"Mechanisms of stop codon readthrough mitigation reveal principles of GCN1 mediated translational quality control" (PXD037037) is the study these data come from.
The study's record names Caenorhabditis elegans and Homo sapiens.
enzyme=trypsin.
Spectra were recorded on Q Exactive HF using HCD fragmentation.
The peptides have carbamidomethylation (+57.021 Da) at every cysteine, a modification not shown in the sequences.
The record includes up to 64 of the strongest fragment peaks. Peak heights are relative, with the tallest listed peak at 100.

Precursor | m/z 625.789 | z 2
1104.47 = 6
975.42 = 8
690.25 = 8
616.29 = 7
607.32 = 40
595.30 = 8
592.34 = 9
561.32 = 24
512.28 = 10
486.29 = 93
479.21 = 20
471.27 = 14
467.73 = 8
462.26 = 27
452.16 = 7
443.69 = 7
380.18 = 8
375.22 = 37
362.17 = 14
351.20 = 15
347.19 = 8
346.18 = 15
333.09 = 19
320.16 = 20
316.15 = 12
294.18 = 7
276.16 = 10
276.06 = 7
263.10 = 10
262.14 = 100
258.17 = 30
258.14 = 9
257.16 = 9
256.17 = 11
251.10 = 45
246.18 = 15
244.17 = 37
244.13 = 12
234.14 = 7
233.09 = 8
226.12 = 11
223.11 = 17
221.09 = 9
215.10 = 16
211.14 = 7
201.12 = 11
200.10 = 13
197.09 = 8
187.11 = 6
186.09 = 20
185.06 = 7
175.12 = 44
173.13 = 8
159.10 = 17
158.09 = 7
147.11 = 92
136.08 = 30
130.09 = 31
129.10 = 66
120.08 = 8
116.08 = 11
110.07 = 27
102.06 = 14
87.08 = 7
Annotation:
ion	m/z
y1 +K	147.11
y2 +E	276.16
y3 +A	347.19
y5 +LT	561.32
b5	690.25
b8 +LTA	975.42
b9 +E	1104.47
y1-H2O	129.10
y1-NH3	130.09
y2-H2O	258.14
b7-H2O++	443.69
b8-H2O++	479.21
immonium E	102.06
Proposed peptide: REDECLTAEK
Match probability: 90%
Runners-up: none found
Modifications: only the fixed ones; Backbone bonds with an ion: 4 of 9; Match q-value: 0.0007; Protein match: serine--tRNA ligase (sars-2, G5EF77); Taxon: Caenorhabditis elegans; Observed mass: 1249.563 Da; Residues the ladder does not order: R1-C5, L6-T7